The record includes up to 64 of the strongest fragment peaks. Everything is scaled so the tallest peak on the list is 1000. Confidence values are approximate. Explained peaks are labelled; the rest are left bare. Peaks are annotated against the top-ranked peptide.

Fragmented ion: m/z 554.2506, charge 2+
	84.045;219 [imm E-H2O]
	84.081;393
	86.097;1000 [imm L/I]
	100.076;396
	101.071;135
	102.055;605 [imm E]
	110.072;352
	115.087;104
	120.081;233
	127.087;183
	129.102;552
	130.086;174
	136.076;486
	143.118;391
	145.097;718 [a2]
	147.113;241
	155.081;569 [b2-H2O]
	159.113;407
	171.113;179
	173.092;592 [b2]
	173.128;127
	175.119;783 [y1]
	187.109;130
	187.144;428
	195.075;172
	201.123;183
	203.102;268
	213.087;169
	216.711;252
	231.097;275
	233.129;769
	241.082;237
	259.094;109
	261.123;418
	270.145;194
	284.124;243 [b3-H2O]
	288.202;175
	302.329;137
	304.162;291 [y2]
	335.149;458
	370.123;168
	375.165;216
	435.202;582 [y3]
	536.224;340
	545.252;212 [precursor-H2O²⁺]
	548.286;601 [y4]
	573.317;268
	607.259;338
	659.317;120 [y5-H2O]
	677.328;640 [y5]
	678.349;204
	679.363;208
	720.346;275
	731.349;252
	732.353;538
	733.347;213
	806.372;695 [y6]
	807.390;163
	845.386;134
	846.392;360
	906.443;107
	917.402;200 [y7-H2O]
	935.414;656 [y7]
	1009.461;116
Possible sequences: {"ATEEELMER": 0.99}
Calculated mass: 1106.4914 Da; Error: -4.3 ppm; Intensity explained: 41%; Backbone bonds with an ion: 7 of 8; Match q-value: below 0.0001; From protein: Uncharacterized protein (QR46_1405, A0A132NWY5); Location: 741-749

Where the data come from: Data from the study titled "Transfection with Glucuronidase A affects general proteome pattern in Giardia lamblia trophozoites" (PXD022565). Sample species: Giardia duodenalis assemblage B. Sample conditions: strain: WBC6; material: trophozoites; genotype: wild type (untransfected); medium: modified TYI-S-33. Protein cleavage by trypsin. Fragmentation was carried out by HCD, with Q Exactive HF as the instrument.